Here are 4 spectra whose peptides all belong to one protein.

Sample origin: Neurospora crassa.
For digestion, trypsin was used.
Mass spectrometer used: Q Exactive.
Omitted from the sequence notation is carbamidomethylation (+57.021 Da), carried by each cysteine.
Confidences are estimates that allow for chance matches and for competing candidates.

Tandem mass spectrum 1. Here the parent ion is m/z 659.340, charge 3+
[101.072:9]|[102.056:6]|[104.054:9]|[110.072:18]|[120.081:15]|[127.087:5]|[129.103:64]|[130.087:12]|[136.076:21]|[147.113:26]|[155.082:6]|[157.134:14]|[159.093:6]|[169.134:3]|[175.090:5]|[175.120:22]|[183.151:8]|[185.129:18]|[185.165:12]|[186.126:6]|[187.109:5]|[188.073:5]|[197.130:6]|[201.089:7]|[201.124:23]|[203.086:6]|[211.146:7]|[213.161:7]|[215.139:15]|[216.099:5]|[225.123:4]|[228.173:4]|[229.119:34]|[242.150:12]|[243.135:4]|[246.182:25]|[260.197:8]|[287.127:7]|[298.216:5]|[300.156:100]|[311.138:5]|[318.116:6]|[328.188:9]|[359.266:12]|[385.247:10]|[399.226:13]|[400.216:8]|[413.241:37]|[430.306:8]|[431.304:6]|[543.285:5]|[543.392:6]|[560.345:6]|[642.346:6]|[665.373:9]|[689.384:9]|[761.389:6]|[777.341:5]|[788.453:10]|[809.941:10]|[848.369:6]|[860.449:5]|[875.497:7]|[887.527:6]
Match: MKEMGEAALQVVEEGKVK
Estimated confidence: 90%
Assignments: 101.072 Imm-Q | 102.056 Imm-E | 104.054 Imm-M | 129.103 y1-H2O | 130.087 y1-NH3 | 147.113 y1 | 228.173 y2-H2O | 246.182 y2 | 431.304 y4 | 560.345 y5 | 689.384 y6 | 777.341 b7 | 788.453 y7 | 848.369 b8 | 887.527 y8

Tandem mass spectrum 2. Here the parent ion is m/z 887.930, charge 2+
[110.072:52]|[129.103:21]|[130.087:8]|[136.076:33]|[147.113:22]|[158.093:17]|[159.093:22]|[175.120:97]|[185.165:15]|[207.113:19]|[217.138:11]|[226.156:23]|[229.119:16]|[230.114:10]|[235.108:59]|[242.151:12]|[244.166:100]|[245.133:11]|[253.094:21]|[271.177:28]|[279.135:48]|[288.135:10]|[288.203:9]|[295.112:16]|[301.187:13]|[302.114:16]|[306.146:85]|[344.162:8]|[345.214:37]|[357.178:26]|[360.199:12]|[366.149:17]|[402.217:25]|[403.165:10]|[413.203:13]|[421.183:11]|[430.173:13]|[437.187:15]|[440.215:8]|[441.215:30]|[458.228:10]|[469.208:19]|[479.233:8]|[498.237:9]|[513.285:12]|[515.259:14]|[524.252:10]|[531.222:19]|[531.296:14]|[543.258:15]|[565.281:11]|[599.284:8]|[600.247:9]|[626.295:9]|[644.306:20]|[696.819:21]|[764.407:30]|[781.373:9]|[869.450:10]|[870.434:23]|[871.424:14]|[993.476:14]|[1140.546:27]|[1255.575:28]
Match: LTPAHDFNDYQLGQR
Estimated confidence: 99%
Assignments: 110.072 Imm-H | 136.076 Imm-Y | 158.093 y1-NH3 | 175.120 y1 | 360.199 y3 | 421.183 internal PAHD | 696.819 y11^2 | 764.407 y6 | 993.476 y8 | 1140.546 y9 | 1255.575 y10

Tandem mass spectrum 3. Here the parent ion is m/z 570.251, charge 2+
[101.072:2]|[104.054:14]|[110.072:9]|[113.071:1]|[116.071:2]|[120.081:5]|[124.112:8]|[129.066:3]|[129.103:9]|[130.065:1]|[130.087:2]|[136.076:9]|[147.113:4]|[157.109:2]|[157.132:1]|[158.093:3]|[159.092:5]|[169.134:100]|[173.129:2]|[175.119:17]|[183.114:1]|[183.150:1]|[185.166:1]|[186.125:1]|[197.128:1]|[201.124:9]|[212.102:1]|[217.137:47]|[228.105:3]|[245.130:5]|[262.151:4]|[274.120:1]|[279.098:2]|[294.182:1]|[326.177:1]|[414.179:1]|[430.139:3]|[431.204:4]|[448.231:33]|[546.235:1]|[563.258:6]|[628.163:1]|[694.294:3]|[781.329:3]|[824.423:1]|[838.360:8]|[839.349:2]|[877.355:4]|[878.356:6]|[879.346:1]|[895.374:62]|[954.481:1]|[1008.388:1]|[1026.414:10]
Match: LMGGSMDWSR
Estimated confidence: 99%
Assignments: 104.054 Imm-M | 157.109 y1-H2O | 158.093 y1-NH3 | 159.092 Imm-W | 175.119 y1 | 217.137 a2 | 245.130 b2 | 262.151 y2 | 274.120 internal WS | 431.204 y3-NH3 | 448.231 y3 | 546.235 y4-NH3 | 563.258 y4 | 694.294 y5 | 781.329 y6 | 838.360 y7 | 877.355 y8-H2O | 878.356 b8 | 895.374 y8 | 1026.414 y9

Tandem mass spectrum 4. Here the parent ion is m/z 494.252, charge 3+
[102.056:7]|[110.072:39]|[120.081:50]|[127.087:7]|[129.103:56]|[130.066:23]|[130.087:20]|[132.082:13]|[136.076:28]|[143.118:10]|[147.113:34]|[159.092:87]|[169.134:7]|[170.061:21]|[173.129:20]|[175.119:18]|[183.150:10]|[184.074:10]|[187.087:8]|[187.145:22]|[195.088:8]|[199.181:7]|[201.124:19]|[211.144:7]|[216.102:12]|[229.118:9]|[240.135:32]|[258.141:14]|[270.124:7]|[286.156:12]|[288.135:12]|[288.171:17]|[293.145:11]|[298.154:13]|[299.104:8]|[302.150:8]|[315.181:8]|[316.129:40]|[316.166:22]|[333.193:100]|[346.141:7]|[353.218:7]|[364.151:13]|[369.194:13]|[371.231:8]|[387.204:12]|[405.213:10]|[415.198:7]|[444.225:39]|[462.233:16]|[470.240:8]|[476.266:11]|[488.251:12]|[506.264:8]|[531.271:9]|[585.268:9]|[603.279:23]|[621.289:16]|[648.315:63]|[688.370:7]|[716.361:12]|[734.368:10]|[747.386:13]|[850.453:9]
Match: EKFTDLVWEWK
Estimated confidence: 99%
Assignments: 102.056 a1 | 120.081 Imm-F | 129.103 y1-H2O | 130.087 y1-NH3 | 147.113 y1 | 159.092 Imm-W | 201.124 internal DL-CO | 229.118 internal DL | 240.135 b2-H2O | 258.141 b2 | 286.156 internal VW | 288.135 internal WE-CO | 315.181 y2-H2O | 316.129 internal WE | 316.166 y2-NH3 | 333.193 y2 | 346.141 internal FTD-H2O | 364.151 internal FTD | 387.204 b3-H2O | 405.213 b3 | 415.198 internal VWE | 444.225 y3-H2O | 462.233 y3 | 488.251 y7^2 | 506.264 b4 | 603.279 b5-H2O | 621.289 b5 | 648.315 y4 | 716.361 b6-H2O | 734.368 b6 | 747.386 y5

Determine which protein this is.
Valine--tRNA ligase, mitochondrial (cyt-20, P28350).

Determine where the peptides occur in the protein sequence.
EKFTDLVWEWK (245-255), LMGGSMDWSR (268-277), LTPAHDFNDYQLGQR (425-439), MKEMGEAALQVVEEGKVK (515-532).

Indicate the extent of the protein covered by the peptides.
That is 54 of 1093 residues, so 5%.